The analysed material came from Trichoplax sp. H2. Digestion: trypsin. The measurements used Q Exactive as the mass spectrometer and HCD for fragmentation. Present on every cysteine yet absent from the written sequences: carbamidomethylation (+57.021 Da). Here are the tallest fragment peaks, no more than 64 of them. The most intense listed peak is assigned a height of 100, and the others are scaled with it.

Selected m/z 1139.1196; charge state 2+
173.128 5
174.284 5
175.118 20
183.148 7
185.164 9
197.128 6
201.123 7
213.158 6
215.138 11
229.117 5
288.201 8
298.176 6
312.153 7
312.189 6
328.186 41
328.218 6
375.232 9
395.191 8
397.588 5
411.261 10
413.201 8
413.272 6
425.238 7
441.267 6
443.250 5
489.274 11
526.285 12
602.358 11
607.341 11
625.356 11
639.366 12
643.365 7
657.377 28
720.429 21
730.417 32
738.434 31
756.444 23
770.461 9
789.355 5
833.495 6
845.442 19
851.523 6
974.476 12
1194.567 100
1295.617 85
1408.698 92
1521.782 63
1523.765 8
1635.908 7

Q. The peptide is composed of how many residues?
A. 20 residues.

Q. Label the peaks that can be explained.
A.
- 173.13: internal-SL-CO
- 175.12: y1
- 185.16: a2
- 197.13: internal-LT-H2O
- 201.12: internal-SL
- 213.16: b2
- 215.14: internal-LT
- 229.12: internal-DL
- 288.20: y2
- 328.19: b3
- 328.22: internal-TLI
- 375.23: y3
- 413.27: a4
- 441.27: b4
- 489.27: y4
- 602.36: y5
- 625.36: b6-H2O
- 643.37: b6
- 730.42: y6
- 738.43: b7-H2O
- 756.44: b7
- 845.44: y7
- 851.52: b8-H2O
- 974.48: y8
- 1194.57: y10
- 1295.62: y11
- 1408.70: y12
- 1521.78: y13

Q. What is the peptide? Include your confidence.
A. LVDLTTLILTGYEDQLNSLR, probability 99%

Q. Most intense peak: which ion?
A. For m/z 1194.567, the assignment is y10: the last 10 residues (GYEDQLNSLR), charge 1+.